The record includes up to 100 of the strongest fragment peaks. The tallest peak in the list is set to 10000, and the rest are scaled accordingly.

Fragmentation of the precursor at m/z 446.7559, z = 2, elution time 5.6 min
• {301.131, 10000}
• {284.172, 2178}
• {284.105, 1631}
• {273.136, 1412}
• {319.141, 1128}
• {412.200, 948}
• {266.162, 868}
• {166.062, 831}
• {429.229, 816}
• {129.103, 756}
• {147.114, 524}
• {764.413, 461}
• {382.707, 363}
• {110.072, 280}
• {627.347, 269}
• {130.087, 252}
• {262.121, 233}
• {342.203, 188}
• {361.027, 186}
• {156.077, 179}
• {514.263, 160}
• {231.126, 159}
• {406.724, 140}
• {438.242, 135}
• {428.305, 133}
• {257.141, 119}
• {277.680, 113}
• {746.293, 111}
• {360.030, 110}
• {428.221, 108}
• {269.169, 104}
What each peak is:
- y1 +K, 147.114
- y4 +HTE, 514.263
- y5 +I, 627.347
- y6 +H, 764.413
- y6^2, 382.707
- b2 +KH, 266.162
- y1-H2O, 129.103
- y1-NH3, 130.087
- precursor-NH3^2, 438.242
- H immonium, 110.072
Ranking:
1. KHIHTEK - fairly high
Monoisotopic mass: 891.4926 Da; Explained intensity: 16%; Cleavages seen: 4 of 6; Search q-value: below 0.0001; Measured neutral mass: 891.497 Da; Order taken from the database: H4-E6

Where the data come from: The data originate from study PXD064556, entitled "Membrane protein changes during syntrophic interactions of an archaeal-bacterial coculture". Species listed for the study: Nitratidesulfovibrio vulgaris str. Hildenborough and Methanococcus maripaludis S2. Conditions of this sample: material: whole cells; medium: CCMA medium, anaerobic, 37 °C; time: stationary phase. Protein cleavage by trypsin. Spectra from Orbitrap Exploris 480, fragmentation method HCD.